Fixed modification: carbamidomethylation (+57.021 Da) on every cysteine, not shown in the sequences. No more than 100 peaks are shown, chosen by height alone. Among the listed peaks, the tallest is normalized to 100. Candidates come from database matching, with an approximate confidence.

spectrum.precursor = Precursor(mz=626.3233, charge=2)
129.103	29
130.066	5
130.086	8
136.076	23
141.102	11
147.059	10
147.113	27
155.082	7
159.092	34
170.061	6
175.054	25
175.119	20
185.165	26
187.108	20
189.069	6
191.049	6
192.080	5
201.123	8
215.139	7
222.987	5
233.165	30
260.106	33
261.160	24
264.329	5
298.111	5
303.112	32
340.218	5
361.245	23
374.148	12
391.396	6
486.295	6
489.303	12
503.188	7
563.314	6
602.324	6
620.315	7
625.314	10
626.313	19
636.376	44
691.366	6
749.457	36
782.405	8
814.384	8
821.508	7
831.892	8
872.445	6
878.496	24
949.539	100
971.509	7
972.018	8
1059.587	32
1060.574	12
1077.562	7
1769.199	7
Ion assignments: 147.113 (y1+) | 361.245 (y3+) | 489.303 (y4+) | 636.376 (y5+) | 749.457 (y6+) | 878.496 (y7+) | 949.539 (y8+) | 175.054 (b1+) | 303.112 (b2+) | 374.148 (b3+) | 503.188 (b4+) | 129.103 (y1-H2O+) | 130.086 (y1-NH3+) | 1059.587 (y9-H2O+) | 1060.574 (y9-NH3+) | 147.059 (a1+) | 215.139 (int(TL)) | 233.165 (int(LF-CO)) | 261.160 (int(LF))
Interpretation: (+43.01)-MQAELFQTLK [fairly confident]
PTMs: carbamylation on the N-terminus | Chemical formula: C55H90N14O17S | Share of listed intensity explained: 58% | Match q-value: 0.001 | Observed mass: 1250.632 Da | Order taken from the database: T8-L9

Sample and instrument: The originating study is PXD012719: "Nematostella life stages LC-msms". The biological material was derived from Nematostella vectensis. The protein sample was treated with trypsin for digestion. Acquisition was done on Q Exactive. Fragments with a clear isotope pattern were recalculated as singly charged ions.